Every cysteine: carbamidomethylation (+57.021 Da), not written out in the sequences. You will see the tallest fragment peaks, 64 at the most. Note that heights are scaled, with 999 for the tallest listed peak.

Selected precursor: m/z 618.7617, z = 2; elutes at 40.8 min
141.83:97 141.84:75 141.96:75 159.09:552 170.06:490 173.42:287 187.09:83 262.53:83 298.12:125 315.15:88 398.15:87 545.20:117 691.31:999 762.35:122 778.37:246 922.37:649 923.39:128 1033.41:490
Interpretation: WQCAPCSAEK
Estimated confidence: fairly confident, 90%
Modifications: only the fixed ones
Mass error: +2.0 ppm
Bond coverage: 3 of 9
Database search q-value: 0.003
Protein match: Insulin-like growth factor-binding protein 1 (IGFBP1, P08833)
Termini: one end was not made by the enzyme
Peaks accounted for: {"immonium W": 159.09, "b2-NH3+": 298.12, "b2+": 315.15, "internal-PCSAE": 545.20, "y6+": 691.31, "y7+": 762.35, "y8+": 922.37, "y9-NH3+": 1033.41}

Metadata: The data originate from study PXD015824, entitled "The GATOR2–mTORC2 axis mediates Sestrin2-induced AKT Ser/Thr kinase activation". The sample comes from Homo sapiens. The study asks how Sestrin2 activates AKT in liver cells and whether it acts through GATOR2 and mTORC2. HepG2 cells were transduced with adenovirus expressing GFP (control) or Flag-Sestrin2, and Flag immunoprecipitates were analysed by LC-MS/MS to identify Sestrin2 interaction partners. Experimental condition: strain: HepG2; material: cell lysate; extract: anti-Flag pull-down; time: 24 h after adenovirus. Cleavage enzyme: trypsin. Measured on Orbitrap Fusion (HCD).